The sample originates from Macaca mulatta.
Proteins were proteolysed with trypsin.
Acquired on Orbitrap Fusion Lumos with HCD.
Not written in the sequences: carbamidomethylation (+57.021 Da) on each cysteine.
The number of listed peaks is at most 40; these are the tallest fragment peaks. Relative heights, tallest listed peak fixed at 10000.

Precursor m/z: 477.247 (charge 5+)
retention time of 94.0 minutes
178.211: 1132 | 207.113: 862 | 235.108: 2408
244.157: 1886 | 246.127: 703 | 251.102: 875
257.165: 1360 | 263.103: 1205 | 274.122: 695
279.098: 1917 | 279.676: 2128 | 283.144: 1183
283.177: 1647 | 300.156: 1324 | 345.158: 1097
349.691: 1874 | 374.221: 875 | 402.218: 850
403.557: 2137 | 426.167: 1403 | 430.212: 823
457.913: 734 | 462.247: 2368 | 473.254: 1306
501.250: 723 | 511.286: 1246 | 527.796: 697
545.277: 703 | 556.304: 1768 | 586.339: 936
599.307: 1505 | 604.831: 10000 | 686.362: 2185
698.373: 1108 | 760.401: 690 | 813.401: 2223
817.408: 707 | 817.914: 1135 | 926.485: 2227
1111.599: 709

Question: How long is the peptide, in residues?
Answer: The peptide is 19 residues long.

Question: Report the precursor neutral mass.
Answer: 2381.199 Da, i.e. (m/z − 1.00728) × 5.

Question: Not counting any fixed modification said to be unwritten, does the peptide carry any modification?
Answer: Modifications to report: none.

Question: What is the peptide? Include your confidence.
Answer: LKCLAYDFYPGKIDVHWTR
Assignment confidence: 0.99
Other contenders: none found

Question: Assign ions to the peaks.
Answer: 207.113 (int AY-CO), 235.108 (int AY), 246.127 (int CL-CO), 251.102 (int YD-CO), 263.103 (int DF), 274.122 (int CL), 279.098 (int YD), 283.177 (int PGK), 300.156 (y(4) 2+), 345.158 (int CLA), 349.691 (y(5) 2+), 374.221 (a(3)), 402.218 (b(3)), 403.557 (y(10) 3+), 426.167 (int YDF), 457.913 (y(11) 3+), 462.247 (y(3)), 473.254 (int KCLA), 511.286 (int PGKID), 527.796 (y(8) 2+), 545.277 (y(13) 3+), 556.304 (y(9) 2+), 586.339 (b(5)), 599.307 (y(4)), 604.831 (y(10) 2+), 686.362 (y(11) 2+), 698.373 (y(5)), 813.401 (y(6)), 817.408 (y(13) 2+), 817.914 (y(13) 2+ isotope), 926.485 (y(7)), 1111.599 (y(9))